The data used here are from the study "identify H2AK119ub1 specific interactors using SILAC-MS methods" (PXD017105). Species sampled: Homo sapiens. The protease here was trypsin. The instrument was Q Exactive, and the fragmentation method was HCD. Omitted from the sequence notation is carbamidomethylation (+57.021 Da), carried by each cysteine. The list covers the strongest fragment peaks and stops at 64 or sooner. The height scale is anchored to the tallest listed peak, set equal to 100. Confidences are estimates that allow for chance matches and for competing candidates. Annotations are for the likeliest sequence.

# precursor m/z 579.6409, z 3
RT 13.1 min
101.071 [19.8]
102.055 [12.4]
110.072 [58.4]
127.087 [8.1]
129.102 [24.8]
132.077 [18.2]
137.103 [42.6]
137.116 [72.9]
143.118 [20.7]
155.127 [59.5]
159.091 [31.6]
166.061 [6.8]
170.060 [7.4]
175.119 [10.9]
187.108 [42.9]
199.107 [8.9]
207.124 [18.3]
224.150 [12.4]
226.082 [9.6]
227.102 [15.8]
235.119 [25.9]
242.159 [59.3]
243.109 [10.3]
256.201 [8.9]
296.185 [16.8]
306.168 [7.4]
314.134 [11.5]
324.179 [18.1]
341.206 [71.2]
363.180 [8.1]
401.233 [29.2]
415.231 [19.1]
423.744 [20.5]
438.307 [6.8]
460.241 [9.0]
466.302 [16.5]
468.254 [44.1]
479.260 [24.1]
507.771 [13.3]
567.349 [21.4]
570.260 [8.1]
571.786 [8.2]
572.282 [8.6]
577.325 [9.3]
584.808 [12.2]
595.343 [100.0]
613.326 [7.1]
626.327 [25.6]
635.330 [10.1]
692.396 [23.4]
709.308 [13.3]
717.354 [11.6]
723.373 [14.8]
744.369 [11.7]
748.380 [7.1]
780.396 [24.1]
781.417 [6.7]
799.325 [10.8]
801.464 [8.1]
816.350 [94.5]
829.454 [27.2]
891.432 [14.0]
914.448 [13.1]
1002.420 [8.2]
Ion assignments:
y1 +K[+8.0142]: 155.127
y2 +S: 242.159
y4 +PE: 468.254
y6 +GT: 626.327
y7 +P: 723.373
y8 +G: 780.396
y11 2+ +PHQ: 571.786
b4: 466.302
b5 +E: 595.343
b6 +P: 692.396
b7 +H: 829.454
b7 2+: 415.231
b8 2+ +Q: 479.260
b9 2+ +G: 507.771
b11 2+ +PG: 584.808
b12 2+ +T: 635.330
b14 2+ +PE: 748.380
y1-H2O: 137.116
y2-H2O: 224.150
y9-NH3: 891.432
a4: 438.307
a5: 567.349
a7: 801.464
internal VS: 187.108
internal TP: 199.107
internal PH-CO: 207.124
internal EP: 227.102
internal PH: 235.119
internal PES: 314.134
internal PHQ: 363.180
imm(Q): 101.071
imm(E): 102.055
imm(H): 110.072
Top hit: R[+10.0083]VSLEPHQGPGTPESK[+8.0142] - firm
Modifications: a heavy SILAC label on R1 and a heavy SILAC label on K16
Elemental formula: C61[13C]12H119N17[15N]6O25
Mass error: +2.1 ppm
Share of listed intensity explained: 60%
Bonds covered: 11 of 15
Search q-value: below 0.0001
Species: Homo sapiens
Order not fixed by the main ion series: R1-L4, P13-E14